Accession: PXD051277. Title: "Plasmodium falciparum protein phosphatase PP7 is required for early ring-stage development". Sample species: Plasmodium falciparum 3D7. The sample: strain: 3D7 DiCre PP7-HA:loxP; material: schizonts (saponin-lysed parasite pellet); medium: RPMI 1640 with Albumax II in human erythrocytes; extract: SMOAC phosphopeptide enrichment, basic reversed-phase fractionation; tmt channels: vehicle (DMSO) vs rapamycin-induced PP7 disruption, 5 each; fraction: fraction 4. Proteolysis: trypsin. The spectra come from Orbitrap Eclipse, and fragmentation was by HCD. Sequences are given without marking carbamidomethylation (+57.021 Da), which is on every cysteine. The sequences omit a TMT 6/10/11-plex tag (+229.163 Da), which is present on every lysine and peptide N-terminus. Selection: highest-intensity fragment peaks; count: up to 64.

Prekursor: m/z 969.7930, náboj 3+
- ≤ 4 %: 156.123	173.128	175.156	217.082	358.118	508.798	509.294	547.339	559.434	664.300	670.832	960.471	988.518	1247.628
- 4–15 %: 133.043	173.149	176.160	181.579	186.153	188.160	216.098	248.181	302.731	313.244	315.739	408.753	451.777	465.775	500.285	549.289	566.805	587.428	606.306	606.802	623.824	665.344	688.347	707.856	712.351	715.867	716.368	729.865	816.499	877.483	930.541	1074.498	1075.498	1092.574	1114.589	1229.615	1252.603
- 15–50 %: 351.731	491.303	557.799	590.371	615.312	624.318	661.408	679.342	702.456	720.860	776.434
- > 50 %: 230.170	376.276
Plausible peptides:
1) KDNNS(+79.97)DDQTVCSQTDAVDK, 0.85
2) KDNNSDDQT(+79.97)VCSQTDAVDK, 0.10
The fragments leave the site open.
Molecular formula: C106[13C]12H195N29[15N]3O48PS; Monoisotopic mass: 2906.3573 Da; Precursor error: -0.1 ppm; Explained intensity: 71%; Bond coverage: 13 of 18; Protein match: DEK-C domain-containing protein (PF3D7_1417700, Q8ILR8); Residues: 121-139; Taxon: Plasmodium falciparum; Precursor neutral mass: 2906.357 Da; Stretches of unproven order: S5-D7, Q8-V10, S12-Q13
Fragment annotation, assuming the first: 133.043: Imm-C(cam), 216.098: internal SQ, 217.082: internal TD, 230.170: whole tag, 351.731: b2++, 376.276: y1, 408.753: b3++, 465.775: b4++, 491.303: y2, 500.285: b5-H3PO4++, 557.799: b6-H3PO4++, 559.434: a1, 587.428: b1, 590.371: y3, 615.312: b7-H3PO4++, 661.408: y4, 664.300: b7++, 679.342: b8-H3PO4++, 702.456: b2, 729.865: b9-H3PO4++, 776.434: y5, 816.499: b3, 877.483: y6, 930.541: b4, 988.518: y7-NH3, 1092.574: y8, 1114.589: b6-H3PO4, 1229.615: b7-H3PO4, 1252.603: y9